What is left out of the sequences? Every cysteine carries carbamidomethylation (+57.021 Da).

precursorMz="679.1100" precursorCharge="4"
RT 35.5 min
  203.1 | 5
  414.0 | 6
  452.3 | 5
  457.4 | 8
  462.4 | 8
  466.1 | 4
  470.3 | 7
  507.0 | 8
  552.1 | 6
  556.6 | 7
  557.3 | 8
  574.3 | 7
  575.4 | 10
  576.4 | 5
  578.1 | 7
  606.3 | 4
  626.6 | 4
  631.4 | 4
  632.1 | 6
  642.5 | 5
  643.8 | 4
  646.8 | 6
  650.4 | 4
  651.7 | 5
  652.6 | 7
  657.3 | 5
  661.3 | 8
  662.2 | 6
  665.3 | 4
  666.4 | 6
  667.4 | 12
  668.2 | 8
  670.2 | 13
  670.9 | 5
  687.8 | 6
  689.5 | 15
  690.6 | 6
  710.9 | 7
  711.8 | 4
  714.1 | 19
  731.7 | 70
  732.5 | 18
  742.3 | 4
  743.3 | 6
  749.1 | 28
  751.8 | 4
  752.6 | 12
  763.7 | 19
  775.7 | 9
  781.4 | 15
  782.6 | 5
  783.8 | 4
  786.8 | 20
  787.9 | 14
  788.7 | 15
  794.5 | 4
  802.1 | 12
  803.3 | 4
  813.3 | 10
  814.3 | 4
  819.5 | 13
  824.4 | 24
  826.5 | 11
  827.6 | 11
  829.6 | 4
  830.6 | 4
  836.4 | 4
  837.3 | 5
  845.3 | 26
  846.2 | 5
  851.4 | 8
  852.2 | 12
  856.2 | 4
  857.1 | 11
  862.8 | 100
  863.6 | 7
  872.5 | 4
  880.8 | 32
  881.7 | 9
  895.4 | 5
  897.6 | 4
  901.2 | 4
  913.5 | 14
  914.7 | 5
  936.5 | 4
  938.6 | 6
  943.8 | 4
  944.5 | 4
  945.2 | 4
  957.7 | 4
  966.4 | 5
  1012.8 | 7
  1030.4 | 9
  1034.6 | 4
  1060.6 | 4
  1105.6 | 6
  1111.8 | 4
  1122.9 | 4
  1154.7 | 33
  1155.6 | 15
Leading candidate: KDLINAGANYKDAEVVVSHNIVTSR [high]
Chemical formula: C117H193N35O39; Calculated mass: 2712.4195 Da; Precursor error: -3.2 ppm; Share of listed intensity explained: 36%; Residues whose order the peaks leave open: N5-A6, G7-N9, D12-E14, V22-R25
Annotated peaks: y4 at 462.4, y5 at 575.4, y6 at 689.5, y7 at 826.5, y8 at 913.5, y8++ at 457.4, y14++ at 763.7, y19++ at 1030.4, y21+++ at 749.1, y22+++ at 786.8, y23+++ at 824.4, y24+++ at 862.8, b4 at 470.3, b9 at 897.6, b10 at 1060.6, b14++ at 752.6, b15++ at 802.1, b16++ at 851.4, b20+++ at 714.1, y5-H2O at 557.3, y5 13C at 576.4, y6 13C at 690.6, y8 13C at 914.7

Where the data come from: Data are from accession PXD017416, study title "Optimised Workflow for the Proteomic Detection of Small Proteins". The sample derives from Bacillus subtilis subsp. subtilis str. 168. Conditions of this sample: strain: 168 trp+; material: cells (intracellular proteins); extract: Arg-C digest; method: LTQ Orbitrap Elite, CID. Fragmentation was carried out by CID. Fragments were measured at unit resolution, so match them within 0.5 m/z.